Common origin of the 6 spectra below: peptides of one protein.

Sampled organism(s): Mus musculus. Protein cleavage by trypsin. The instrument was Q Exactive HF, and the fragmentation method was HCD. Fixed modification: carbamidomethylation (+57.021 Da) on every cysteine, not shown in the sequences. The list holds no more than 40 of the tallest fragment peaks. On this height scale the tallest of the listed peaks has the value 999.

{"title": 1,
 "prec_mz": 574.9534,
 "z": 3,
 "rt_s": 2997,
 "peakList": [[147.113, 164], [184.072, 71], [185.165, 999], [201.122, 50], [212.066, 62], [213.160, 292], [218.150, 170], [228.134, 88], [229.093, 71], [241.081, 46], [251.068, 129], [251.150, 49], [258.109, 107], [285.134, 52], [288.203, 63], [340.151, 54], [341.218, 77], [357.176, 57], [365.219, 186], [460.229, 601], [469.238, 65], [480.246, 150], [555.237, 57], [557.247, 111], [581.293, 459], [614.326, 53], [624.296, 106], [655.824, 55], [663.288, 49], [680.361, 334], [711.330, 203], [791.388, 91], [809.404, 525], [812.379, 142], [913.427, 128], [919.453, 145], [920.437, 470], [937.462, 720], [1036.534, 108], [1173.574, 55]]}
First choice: NNALHFLTTSYNEAK, very high, 99%
Interpreted peaks: 147.113 (y(1)), 218.150 (y(2)), 624.296 (y(5)), 711.330 (y(6)), 812.379 (y(7)), 913.427 (y(8)), 1173.574 (y(10)), 655.824 (y(11)++), 229.093 (b(2)), 201.122 (y(2)-NH3), 212.066 (b(2)-NH3)
Further peaks fit a co-eluting peptide: LVQEVTDFAK [z=2] - 213.160 (b(2)), 341.218 (b(3)), 365.219 (y(3)), 480.246 (y(4)), 581.293 (y(5)), 680.361 (y(6)), 809.404 (y(7)), 937.462 (y(8)), 1036.534 (y(9))

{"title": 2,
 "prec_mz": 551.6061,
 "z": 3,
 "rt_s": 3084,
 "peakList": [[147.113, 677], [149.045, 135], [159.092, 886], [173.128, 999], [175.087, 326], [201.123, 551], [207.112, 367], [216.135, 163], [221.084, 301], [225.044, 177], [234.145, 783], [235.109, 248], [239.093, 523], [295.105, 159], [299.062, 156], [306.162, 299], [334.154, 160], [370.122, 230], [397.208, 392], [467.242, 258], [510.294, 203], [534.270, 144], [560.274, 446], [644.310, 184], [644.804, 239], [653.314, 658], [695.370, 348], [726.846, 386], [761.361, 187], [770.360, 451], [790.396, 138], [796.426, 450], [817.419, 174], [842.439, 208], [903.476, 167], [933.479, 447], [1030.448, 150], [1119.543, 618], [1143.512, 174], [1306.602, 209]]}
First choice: LSFWGEHTGQLYSK, very high, 99%
Interpreted peaks: 147.113 (y(1)), 234.145 (y(2)), 397.208 (y(3)), 510.294 (y(4)), 695.370 (y(6)), 796.426 (y(7)), 933.479 (y(8)), 467.242 (y(8)++), 1119.543 (y(10)), 560.274 (y(10)++), 653.314 (y(11)++), 726.846 (y(12)++), 770.360 (y(13)++), 201.123 (b(2)), 534.270 (b(4)), 1143.512 (b(10)), 216.135 (y(2)-H2O), 644.310 (y(11)-H2O++), 644.804 (y(11)-NH3++), 761.361 (y(13)-H2O++), 173.128 (a(2)), 207.112 (int(SF-CO)), 235.109 (int(SF)), 306.162 (int(FW-CO)), 334.154 (int(FW)), 159.092 (Imm-W)

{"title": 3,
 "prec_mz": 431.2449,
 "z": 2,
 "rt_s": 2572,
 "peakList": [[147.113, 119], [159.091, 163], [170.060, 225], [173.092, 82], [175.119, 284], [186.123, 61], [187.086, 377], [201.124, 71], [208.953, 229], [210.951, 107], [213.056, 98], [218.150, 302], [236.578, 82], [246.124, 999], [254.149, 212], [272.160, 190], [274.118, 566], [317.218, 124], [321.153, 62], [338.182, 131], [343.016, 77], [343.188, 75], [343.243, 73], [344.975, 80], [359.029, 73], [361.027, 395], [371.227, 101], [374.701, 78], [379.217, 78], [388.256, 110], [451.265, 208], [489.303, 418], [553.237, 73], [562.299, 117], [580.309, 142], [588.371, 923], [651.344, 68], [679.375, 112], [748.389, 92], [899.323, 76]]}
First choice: SWVTAVAK, very high, 99%
Interpreted peaks: 147.113 (y(1)), 218.150 (y(2)), 317.218 (y(3)), 388.256 (y(4)), 489.303 (y(5)), 588.371 (y(6)), 274.118 (b(2)), 201.124 (y(2)-NH3), 371.227 (y(4)-NH3), 379.217 (y(7)-NH3++), 246.124 (a(2)), 173.092 (int(TA)), 254.149 (int(VTA-H2O)), 272.160 (int(VTA)), 159.091 (Imm-W)

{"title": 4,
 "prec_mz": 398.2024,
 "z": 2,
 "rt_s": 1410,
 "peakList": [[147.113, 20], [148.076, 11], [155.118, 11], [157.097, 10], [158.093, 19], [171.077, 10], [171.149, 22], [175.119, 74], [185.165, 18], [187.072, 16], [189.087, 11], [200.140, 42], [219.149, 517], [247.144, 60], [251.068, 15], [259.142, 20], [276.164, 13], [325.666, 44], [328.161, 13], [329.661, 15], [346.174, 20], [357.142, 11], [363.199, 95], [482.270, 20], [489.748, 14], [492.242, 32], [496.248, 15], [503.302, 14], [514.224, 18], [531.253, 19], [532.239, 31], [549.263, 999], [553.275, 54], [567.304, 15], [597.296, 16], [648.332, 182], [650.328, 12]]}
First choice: FVGESTR, very high, 99%
Interpreted peaks: 175.119 (y(1)), 276.164 (y(2)), 363.199 (y(3)), 492.242 (y(4)), 549.263 (y(5)), 648.332 (y(6)), 247.144 (b(2)), 158.093 (y(1)-NH3), 259.142 (y(2)-NH3), 346.174 (y(3)-NH3), 531.253 (y(5)-H2O), 532.239 (y(5)-NH3), 219.149 (a(2)), 157.097 (int(VG)), 171.077 (int(ST-H2O)), 187.072 (int(GE)), 189.087 (int(ST))

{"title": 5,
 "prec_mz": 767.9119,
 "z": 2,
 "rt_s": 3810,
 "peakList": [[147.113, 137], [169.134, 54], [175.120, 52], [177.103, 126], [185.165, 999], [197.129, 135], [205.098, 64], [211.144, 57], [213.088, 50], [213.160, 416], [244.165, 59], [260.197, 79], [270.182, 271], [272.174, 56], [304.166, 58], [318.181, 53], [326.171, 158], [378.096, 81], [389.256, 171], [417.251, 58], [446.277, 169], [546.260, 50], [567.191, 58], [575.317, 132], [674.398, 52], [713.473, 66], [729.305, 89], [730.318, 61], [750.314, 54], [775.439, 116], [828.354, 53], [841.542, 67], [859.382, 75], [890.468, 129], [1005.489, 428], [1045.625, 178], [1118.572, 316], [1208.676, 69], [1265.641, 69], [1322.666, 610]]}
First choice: LVGFIDDTVEWLK, very high, 99%
Interpreted peaks: 147.113 (y(1)), 260.197 (y(2)), 446.277 (y(3)), 575.317 (y(4)), 775.439 (y(6)), 890.468 (y(7)), 1005.489 (y(8)), 1118.572 (y(9)), 1265.641 (y(10)), 1322.666 (y(11)), 213.160 (b(2)), 270.182 (b(3)), 417.251 (b(4)), 185.165 (a(2)), 389.256 (a(4)), 177.103 (int(GF-CO)), 205.098 (int(GF)), 304.166 (int(VGF)), 318.181 (int(GFI))

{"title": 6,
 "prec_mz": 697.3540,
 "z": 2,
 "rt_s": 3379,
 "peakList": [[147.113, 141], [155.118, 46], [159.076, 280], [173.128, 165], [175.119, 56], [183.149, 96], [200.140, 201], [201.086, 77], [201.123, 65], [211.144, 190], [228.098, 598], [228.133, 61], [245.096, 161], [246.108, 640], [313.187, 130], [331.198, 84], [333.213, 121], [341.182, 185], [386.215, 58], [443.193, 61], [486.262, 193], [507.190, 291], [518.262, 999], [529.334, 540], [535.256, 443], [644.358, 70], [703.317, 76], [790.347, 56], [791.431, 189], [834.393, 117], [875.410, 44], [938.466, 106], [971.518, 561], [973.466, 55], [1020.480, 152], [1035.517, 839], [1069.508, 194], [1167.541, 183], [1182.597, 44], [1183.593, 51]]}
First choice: SASLPM[+15.9949]FDPVSVK, very high, 99%
Interpreted peaks: 147.113 (y(1)), 333.213 (y(3)), 529.334 (y(5)), 644.358 (y(6)), 791.431 (y(7)), 938.466 (y(8)), 1035.517 (y(9)), 518.262 (y(9)++), 159.076 (b(2)), 246.108 (b(3)), 971.518 (y(9)-CH4SO), 486.262 (y(9)-CH4SO++), 228.098 (b(3)-H2O), 341.182 (b(4)-H2O), 1183.593 (b(12)-CH4SO), 173.128 (int(SL-CO)), 183.149 (int(LP-CO)), 201.123 (int(SL)), 211.144 (int(LP)), 245.096 (int(PM[+15.9949])), 507.190 (int(PM[+15.9949]FD)), 703.317 (int(PM[+15.9949]FDPV))

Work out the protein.
Apolipoprotein B-100 (Apob, E9Q414).